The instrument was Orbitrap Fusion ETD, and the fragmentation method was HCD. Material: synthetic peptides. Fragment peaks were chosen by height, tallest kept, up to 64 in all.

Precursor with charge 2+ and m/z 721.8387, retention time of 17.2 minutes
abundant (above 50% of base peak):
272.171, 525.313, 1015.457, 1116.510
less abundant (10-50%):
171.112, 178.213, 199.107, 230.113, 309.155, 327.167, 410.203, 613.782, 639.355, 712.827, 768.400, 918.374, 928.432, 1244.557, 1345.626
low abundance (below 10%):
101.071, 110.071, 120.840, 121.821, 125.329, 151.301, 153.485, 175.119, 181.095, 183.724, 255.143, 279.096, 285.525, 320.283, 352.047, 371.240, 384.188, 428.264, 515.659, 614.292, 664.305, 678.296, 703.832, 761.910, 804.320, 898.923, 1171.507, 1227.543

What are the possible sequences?
PTQTSC[Carbamidomethyl]ENPGVPR, probability 99%

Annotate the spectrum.
175.119	y1
272.171	y2
371.240	y3
428.264	y4
525.313	y5
639.355	y6
768.400	y7
928.432	y8
1015.457	y9
1116.510	y10
1244.557	y11
1345.626	y12
199.107	b2
327.167	b3
804.320	b7
1171.507	b11
255.143	y2-17
1227.543	y11-17
613.782	y11-18^2+
664.305	y12-18^2+
181.095	b2-18
309.155	b3-18
410.203	b4-18
171.112	a2
712.827	precursor-18^2+
230.113	internal TQ
101.071	imm(Q)
614.292	y11-18^2+ iso1

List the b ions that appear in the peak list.
b2, b3, b7 and b11.

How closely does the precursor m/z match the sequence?
Using the theoretical m/z of 721.8383, one obtains an error of +0.6 ppm.

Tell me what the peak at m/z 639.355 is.
That peak, m/z 639.355, is y6: the last 6 residues (NPGVPR), charge 1+.